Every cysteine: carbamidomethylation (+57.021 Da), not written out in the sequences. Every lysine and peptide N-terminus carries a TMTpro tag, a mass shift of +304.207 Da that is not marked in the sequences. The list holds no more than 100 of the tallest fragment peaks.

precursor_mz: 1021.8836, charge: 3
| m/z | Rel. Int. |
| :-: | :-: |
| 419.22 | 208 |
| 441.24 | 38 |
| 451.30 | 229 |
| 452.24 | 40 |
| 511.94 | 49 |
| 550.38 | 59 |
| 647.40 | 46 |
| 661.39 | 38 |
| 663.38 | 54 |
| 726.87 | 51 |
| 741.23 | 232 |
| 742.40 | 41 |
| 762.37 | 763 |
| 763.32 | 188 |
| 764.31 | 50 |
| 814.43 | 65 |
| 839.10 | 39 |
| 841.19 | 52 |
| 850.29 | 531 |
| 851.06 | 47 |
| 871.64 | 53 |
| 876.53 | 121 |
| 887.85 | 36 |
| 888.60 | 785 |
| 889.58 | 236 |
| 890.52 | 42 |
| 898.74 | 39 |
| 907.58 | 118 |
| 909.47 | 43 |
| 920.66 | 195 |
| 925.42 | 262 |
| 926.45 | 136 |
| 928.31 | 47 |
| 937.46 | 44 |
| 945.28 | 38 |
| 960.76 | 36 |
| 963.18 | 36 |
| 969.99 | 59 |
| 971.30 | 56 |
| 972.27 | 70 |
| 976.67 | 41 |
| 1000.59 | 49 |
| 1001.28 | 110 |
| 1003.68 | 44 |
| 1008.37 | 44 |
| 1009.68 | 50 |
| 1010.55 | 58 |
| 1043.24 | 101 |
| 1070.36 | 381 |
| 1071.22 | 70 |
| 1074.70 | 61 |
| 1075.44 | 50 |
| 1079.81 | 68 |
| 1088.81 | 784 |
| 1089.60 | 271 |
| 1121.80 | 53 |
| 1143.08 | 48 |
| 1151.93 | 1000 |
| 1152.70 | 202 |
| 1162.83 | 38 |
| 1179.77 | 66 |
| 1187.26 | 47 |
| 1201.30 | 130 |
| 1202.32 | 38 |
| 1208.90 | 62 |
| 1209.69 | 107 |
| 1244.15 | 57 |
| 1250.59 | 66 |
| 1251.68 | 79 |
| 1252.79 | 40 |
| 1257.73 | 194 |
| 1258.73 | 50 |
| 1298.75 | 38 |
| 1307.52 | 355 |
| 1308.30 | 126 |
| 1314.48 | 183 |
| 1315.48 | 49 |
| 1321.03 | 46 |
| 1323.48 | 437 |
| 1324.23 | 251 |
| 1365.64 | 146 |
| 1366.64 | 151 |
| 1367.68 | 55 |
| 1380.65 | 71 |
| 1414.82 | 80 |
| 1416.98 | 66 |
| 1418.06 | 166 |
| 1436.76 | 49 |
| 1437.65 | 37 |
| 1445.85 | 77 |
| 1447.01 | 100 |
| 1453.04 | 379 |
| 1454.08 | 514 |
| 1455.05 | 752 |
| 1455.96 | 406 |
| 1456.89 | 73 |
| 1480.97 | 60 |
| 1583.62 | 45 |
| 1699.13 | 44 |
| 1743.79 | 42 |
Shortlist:
* NPMDYPVEDAFCKPQLVK (confident)
Modified residues: only the fixed ones
Elemental formula: C120[13C]21H222N26[15N]6O38S2
Calculated mass: 3062.6391 Da
Mass error: -3.3 ppm
Cleavages seen: 14 of 17
Source protein: Retinoic acid-induced protein 3 (GPRC5A, Q8NFJ5)
Protein positions: 273-290
Protein's organism: Homo sapiens
Precursor neutral mass: 3062.629 Da
Residues whose order the peaks leave open: P2-M3, P6-V7, P14-Q15
Ions assigned: y1 451.30, y2 550.38, y3 663.38, y5 888.60, y7 1480.97, y7++ 741.23, y9 1699.13, y10++ 907.58, y11++ 972.27, y13++ 1070.36, y14++ 1151.93, y17++ 1323.48, b1 419.22, b3 647.40, b4 762.37, b5 925.42, b8 1250.59, b9 1365.64, b10 1436.76, b11 1583.62, b12 1743.79, b13++ 1088.81, b15++ 1201.30, b16++ 1257.73, b17++ 1307.52, y9++ or y16+++ 850.29, y1 M+1 452.24, b4 M+1 763.32, y5 M+1 889.58, b5 M+1 926.45, b9 M+1 1366.64, b10 M+1 1437.65

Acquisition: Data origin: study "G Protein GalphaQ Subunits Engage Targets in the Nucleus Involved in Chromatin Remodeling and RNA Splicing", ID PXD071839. The sample comes from Homo sapiens. The peptides come from proteins digested with trypsin. Measured on Orbitrap Fusion (CID). Expect fragment mass errors of up to 0.5 m/z.